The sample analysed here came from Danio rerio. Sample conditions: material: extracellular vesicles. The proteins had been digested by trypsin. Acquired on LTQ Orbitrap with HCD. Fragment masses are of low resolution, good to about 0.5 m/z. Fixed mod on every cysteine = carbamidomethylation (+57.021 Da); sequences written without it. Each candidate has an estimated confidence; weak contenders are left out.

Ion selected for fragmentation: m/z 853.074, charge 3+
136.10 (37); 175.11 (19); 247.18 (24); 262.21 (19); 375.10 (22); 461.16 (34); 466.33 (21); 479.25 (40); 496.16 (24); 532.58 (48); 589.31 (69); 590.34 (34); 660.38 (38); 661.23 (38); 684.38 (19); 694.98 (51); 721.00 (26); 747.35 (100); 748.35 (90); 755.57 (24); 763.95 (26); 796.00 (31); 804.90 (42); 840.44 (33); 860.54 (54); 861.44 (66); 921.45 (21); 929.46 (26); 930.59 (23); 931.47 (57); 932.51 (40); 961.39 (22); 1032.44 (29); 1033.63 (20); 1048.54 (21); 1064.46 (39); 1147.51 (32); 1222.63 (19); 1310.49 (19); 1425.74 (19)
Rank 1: EGLHYTEVCGYDTTALSAGPLFR (90%)
Mods: only the fixed ones
Molecular formula: C113H169N29O37S
Calculated mass: 2556.1955 Da
Explained intensity: 44%
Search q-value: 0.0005
Protein: Tripeptidyl-peptidase 2 (tpp2, R4GDQ0)
Location: 607-629
Protein's organism: Danio rerio
Neutral mass: 2556.200 Da
Residues the ladder does not order: E1-V8, C9-T13, G19-F22
Marked peaks:
136.10,immonium Y
175.11,y1
466.33,y9++
589.31,y5
590.34,y5 M+1
660.38,y6
747.35,y7
804.90,b14-H2O++
840.44,b15-H2O++
860.54,y8
929.46,b8
931.47,y9
932.51,y9 M+1
1032.44,y10
1033.63,y10 M+1